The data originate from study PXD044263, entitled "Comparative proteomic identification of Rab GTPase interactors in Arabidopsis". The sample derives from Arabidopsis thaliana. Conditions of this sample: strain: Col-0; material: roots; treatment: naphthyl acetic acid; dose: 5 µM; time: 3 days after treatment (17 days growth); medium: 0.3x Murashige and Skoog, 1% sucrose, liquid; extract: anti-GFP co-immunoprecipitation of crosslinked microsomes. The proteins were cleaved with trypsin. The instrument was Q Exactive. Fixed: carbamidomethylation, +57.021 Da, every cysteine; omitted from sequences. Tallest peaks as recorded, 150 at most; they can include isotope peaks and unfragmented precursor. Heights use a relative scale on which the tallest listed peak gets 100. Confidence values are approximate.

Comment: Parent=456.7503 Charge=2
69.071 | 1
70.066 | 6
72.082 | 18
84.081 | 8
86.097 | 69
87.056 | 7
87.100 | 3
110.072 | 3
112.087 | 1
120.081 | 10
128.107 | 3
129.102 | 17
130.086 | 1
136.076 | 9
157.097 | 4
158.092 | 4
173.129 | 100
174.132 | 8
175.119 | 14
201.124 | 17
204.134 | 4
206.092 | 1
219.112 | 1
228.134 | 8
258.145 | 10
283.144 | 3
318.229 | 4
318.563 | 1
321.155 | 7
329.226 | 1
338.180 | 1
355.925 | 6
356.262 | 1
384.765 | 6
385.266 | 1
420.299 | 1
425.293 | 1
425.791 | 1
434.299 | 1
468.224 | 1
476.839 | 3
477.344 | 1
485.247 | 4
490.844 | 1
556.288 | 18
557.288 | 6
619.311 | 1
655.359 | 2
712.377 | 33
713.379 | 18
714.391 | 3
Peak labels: y1 +R = 175.12 | y2 +Y = 338.18 | y3 +F = 485.25 | y4 +A = 556.29 | y5 +V = 655.36 | y6 +G = 712.38 | b2 +SL = 201.12 | b3 +G = 258.15 | y1-NH3 = 158.09 | y2-NH3 = 321.16 | y3-NH3 = 468.22 | a2 = 173.13 | int. GV-CO = 129.10 | int. GV = 157.10 | int. AF = 219.11 | int. GVA = 228.13 | imm V = 72.08 | imm L/I = 86.10 | imm R-NH3 = 112.09 | imm F = 120.08 | imm Y = 136.08 | imm L/I M+1 = 87.10 | a2 M+1 = 174.13 | y4 M+1 = 557.29 | y6 M+1 = 713.38
Sequence: SLGVAFYR - 99%
Bonds covered: 6 of 7
Order not fixed by the main ion series: S1-L2